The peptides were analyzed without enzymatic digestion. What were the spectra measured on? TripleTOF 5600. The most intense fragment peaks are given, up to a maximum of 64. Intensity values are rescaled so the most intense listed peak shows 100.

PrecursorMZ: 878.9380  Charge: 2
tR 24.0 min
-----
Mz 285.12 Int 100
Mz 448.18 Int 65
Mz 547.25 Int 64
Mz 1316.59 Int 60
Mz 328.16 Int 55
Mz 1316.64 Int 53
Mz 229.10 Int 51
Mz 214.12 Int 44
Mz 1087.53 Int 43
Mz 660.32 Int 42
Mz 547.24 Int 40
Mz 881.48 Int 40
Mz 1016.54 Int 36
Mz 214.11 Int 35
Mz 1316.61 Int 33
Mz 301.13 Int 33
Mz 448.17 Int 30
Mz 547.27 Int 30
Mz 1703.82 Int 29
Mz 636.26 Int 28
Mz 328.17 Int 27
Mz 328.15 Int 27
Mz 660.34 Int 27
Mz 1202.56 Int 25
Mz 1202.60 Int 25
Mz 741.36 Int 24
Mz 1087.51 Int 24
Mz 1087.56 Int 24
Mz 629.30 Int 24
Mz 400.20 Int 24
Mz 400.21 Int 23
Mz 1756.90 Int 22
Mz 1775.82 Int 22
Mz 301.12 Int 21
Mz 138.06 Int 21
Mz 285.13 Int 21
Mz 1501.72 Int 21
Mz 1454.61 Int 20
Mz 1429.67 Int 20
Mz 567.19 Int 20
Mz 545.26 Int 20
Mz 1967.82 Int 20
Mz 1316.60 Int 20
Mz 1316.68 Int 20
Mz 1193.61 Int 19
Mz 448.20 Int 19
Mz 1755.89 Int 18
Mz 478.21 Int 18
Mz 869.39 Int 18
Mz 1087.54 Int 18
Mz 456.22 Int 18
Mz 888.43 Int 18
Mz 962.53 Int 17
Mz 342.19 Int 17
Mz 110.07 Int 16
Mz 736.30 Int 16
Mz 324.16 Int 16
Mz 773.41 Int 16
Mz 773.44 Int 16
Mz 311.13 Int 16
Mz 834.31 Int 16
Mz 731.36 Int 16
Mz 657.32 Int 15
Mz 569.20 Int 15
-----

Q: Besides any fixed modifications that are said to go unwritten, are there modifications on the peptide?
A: No, none to report.

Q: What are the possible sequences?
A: VNNLNDAQDIIVYHE - secure

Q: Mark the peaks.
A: 110.07 is Imm-H, 214.12 is b2, 285.12 is y2, 311.13 is b3-NH3, 328.16 is b3, 400.20 is int VYH, 448.18 is y3, 456.22 is int NNLN, 547.25 is y4, 660.34 is y5, 741.36 is b7, 773.41 is y6, 869.39 is b8, 888.43 is y7, 1087.54 is y9, 1193.61 is b11-NH3, 1202.56 is y10, 1316.61 is y11, 1429.67 is y12

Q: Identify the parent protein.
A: Very low-density lipoprotein receptor (VLDLR, P98155), residues 682 to 696.

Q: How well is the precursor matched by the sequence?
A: m/z (calc) = 878.9287; error = +10.6 ppm.

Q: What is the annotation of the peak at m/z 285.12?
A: m/z 285.12, ion y2, the last 2 residues (HE), charge 1+.

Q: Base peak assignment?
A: Peak at m/z 285.12, assigned y2: the last 2 residues (HE), charge 1+.